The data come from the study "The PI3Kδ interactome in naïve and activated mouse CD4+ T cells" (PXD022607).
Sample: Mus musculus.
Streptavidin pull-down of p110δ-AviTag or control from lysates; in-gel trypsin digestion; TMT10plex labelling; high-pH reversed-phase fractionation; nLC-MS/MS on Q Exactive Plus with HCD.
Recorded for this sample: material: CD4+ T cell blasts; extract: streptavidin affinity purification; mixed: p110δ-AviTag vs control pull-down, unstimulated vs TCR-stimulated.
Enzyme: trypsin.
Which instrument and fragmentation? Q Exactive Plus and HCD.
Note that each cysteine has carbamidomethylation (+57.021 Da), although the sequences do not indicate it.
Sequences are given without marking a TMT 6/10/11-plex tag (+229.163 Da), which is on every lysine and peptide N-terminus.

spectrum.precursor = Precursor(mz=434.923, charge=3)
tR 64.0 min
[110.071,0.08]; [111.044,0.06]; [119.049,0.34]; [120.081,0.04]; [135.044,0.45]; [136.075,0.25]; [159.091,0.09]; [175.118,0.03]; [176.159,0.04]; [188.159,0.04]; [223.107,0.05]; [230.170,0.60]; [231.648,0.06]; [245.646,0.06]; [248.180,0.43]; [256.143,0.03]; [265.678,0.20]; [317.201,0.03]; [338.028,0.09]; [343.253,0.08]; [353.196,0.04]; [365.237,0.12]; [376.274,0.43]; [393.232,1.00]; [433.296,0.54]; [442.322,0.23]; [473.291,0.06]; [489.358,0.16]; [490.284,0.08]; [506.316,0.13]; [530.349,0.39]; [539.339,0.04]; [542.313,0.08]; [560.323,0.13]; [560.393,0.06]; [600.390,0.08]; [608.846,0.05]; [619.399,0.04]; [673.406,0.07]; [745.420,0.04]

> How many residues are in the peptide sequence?
It contains 7 residues.

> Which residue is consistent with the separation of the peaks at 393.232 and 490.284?
Subtraction gives 97.052, which matches the residue mass of proline (P) (97.053).

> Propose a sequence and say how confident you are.
#1 YPPWPGK | 95%

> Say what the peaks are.
imm Y	136.075
imm W	159.091
tag ion	230.170
y_3++	265.678
a_1	365.237
y_1	376.274
b_1	393.232
y_2	433.296
b_2	490.284
y_3	530.349

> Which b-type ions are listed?
b1 and b2.

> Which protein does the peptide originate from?
Cytokine-like nuclear factor N-PAC (Glyr1, Q922P9), residues 19 to 25.

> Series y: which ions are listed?
y1, y2 and y3.